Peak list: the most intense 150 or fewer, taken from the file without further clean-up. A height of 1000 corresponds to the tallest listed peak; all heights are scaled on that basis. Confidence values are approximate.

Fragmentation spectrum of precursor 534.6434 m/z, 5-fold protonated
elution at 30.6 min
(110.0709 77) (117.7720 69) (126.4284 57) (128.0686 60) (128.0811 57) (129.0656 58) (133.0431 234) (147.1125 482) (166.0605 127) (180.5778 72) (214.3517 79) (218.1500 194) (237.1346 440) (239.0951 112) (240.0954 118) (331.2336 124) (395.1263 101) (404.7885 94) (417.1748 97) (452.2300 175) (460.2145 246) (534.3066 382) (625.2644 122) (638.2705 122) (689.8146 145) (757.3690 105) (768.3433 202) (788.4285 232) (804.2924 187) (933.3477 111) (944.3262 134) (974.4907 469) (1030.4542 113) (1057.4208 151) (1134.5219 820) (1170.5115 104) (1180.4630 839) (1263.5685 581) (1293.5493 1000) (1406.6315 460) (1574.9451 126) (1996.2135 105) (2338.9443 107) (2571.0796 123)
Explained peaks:
Imm-H	110.0709
Imm-C(cam)	133.0431
y1	147.1125
y2	218.1500
b2	237.1346
y3	331.2336
y8^2+	452.2300
b10-H2O^2+	638.2705
b12^2+	768.3433
y7	788.4285
y9	974.4907
y10	1134.5219
b9	1180.4630
y11	1263.5685
b10	1293.5493
b11	1406.6315
b19	2338.9443
Candidate peptides:
#1 VHKEC(+57.02)C(+57.02)H(+57.02)GDLLEC(+57.02)ADDRADLAK | less likely, 30%
#2 VHK(+57.02)EC(+57.02)C(+57.02)HGDLLEC(+57.02)ADDRADLAK | less likely, 20%
#3 VHKE(+57.02)C(+57.02)C(+57.02)HGDLLEC(+57.02)ADDRADLAK | less likely, 15%
#4 VHKEC(+57.02)C(+57.02)HGD(+57.02)LLEC(+57.02)ADDRADLAK | less likely, 10%
#5 none of these | less likely, 25%
Observed mass: 2668.181 Da

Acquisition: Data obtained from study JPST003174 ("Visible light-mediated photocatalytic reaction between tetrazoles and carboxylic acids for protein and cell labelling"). Sample conditions: material: chymotrypsinogen protein. enzyme=trypsin. Note that fragmentation was by HCD.